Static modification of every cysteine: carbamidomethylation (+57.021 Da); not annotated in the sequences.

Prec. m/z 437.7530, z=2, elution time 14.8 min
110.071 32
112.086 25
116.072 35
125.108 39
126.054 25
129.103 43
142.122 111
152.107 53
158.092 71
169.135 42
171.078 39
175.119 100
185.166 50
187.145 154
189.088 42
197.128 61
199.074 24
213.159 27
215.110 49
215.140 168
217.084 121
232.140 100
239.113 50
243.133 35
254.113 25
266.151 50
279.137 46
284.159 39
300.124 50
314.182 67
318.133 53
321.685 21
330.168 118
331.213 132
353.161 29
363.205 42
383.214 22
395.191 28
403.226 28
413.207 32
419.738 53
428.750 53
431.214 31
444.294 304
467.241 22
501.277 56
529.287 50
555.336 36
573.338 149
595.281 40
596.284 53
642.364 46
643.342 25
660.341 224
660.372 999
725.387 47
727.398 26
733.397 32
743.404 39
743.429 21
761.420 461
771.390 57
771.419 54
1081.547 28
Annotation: 175.12 y1+; 232.14 y2+; 331.21 y3+; 444.29 y4+; 573.34 y5+; 660.37 y6+; 761.42 y7+; 215.14 b2+; 431.21 b4+; 158.09 y1-NH3+; 215.11 y2-NH3+; 314.18 y3-NH3+; 642.36 y6-H2O+; 643.34 y6-NH3+; 321.69 y6-H2O++; 743.40 y7-H2O+; 197.13 b2-H2O+; 284.16 b3-H2O+; 413.21 b4-H2O+; 187.15 a2+; 428.75 prec-H2O++; 171.08 int(TS-H2O); 185.17 int(LV-CO); 189.09 int(TS); 199.07 int(SE-H2O); 213.16 int(LV); 217.08 int(SE); 243.13 int(EL); 318.13 int(TSE); 330.17 int(SEL); 112.09 imm R-NH3
Candidates: {"LTSELVGR": 0.99}
Precursor error: -0.6 ppm | Residues whose order the peaks leave open: none

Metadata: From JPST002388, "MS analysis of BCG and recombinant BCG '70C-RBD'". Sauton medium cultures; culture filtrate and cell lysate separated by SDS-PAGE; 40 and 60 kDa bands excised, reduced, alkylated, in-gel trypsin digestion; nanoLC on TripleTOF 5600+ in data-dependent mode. Recorded for this sample: organism: Mycobacterium bovis BCG; medium: Sauton medium; extract: SDS-PAGE gel band, in-gel trypsin digest. The protease used was trypsin. What were the spectra measured on? TripleTOF 5600.